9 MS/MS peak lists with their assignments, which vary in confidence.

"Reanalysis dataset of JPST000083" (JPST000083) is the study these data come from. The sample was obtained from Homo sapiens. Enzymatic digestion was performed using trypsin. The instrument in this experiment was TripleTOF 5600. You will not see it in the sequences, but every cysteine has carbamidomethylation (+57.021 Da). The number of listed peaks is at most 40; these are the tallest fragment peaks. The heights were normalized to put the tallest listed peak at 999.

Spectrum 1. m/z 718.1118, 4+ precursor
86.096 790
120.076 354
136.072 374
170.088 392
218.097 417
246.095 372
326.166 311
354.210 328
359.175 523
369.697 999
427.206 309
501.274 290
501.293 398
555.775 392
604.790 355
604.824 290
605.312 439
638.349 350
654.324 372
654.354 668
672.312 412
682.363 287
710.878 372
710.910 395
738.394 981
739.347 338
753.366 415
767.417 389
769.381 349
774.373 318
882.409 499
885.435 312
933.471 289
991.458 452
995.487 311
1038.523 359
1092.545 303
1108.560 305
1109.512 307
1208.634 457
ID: unknown

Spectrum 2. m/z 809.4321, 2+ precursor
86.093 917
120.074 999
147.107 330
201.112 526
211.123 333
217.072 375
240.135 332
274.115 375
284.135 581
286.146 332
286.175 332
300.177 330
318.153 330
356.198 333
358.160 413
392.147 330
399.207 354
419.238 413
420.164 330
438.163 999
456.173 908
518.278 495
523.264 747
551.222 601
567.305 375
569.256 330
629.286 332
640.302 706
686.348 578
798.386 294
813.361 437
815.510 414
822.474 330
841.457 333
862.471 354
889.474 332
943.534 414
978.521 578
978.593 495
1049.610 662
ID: [-17.0265]-QGADTLAYIALLEEK
Probability: 30%
Fragment annotation:
y4	518.278
b5	456.173
b6	569.256
b7	640.302
b5-H2O	438.163

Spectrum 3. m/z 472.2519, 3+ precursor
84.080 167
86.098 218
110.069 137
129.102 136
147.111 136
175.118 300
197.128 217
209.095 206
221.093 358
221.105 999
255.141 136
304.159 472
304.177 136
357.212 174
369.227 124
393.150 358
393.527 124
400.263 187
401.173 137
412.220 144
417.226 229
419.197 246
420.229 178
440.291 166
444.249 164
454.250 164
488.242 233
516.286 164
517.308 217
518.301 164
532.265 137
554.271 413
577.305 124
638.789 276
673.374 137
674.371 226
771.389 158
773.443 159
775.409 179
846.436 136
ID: unknown

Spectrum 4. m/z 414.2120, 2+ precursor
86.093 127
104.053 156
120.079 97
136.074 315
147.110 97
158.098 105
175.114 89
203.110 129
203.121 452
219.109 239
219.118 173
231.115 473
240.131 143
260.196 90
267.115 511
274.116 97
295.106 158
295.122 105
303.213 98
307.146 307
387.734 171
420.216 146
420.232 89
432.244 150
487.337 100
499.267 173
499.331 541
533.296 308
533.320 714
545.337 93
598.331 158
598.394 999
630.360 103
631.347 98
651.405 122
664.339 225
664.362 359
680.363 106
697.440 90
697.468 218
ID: not identified

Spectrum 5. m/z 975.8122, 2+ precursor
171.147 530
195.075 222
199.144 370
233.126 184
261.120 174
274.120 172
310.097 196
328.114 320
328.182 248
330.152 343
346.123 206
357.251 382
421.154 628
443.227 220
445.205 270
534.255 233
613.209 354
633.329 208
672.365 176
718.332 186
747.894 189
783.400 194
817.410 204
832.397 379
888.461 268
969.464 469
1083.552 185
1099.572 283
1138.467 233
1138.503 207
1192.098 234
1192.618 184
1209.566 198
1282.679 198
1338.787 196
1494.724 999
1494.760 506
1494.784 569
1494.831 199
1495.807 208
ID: none found

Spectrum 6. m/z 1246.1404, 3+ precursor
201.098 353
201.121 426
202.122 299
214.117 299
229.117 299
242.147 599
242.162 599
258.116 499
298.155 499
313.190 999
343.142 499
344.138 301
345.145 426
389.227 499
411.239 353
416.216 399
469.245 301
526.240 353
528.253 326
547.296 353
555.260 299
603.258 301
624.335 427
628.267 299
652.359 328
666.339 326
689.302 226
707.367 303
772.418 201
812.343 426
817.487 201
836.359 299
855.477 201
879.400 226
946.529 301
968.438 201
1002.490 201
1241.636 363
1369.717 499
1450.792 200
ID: not identified

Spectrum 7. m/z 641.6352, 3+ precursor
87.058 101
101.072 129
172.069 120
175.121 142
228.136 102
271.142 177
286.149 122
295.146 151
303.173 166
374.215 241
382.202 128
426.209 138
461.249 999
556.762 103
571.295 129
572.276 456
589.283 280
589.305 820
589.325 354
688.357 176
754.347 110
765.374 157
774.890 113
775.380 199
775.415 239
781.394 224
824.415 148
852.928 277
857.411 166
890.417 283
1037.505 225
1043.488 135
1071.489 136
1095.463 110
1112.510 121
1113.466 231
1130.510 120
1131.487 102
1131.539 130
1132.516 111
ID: unassigned

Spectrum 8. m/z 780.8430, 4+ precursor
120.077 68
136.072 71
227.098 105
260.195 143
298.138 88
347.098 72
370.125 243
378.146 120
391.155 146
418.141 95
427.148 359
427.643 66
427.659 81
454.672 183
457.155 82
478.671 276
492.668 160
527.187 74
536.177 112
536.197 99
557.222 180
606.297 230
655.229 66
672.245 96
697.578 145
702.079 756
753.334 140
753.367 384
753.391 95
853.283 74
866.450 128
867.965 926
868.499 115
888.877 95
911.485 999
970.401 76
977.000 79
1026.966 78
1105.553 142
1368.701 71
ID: unassigned

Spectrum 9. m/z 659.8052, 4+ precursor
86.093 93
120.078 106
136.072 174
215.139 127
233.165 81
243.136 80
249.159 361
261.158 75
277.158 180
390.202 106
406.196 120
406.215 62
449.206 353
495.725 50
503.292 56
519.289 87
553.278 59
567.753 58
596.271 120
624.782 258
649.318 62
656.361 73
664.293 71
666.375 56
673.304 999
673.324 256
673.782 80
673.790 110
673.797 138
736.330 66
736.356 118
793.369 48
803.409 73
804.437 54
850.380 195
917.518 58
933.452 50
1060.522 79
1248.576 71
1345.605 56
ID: none found